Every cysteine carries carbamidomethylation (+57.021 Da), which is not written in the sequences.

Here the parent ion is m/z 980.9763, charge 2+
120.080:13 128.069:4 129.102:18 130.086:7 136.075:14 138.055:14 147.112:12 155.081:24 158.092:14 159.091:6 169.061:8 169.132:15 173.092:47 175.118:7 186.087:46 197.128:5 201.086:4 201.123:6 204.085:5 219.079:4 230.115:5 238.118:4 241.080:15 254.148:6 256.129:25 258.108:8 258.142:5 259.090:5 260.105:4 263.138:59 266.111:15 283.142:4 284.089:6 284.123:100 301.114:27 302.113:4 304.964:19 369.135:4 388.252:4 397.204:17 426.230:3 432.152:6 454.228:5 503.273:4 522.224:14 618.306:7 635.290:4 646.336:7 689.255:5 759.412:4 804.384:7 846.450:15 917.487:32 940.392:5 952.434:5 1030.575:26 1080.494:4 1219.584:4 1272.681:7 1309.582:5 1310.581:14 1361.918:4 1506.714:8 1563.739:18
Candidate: NADMQEELIASLEEQLK (very high, 99%)
Chemical formula: C82H137N21O32S; Precursor error: -4.0 ppm; Intensity explained: 30%; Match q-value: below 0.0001; Protein: Pogo transposable element with ZNF domain (Pogz, Q8BZH4); Location: 1338-1354; Organism: Mus musculus; Measured neutral mass: 1959.938 Da; Stretches of unproven order: N1-A2, Q5-E6, E7-L8, Q15-L16
Peak annotations:
y1-18 129.102
y1-17 130.086
y1 147.112
a2 158.092
b2-17 169.061
b2 186.087
b3-17 284.089
b3 301.114
y3 388.252
b4 432.152
y5 646.336
b6 689.255
y6 759.412
y7 846.450
y8 917.487
y9 1030.575
y11 1272.681

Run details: The sample was obtained from Mus musculus. The sample: material: male germ cells; fraction: fraction 1. Digested with trypsin. Run on Q Exactive HF, fragmented with HCD.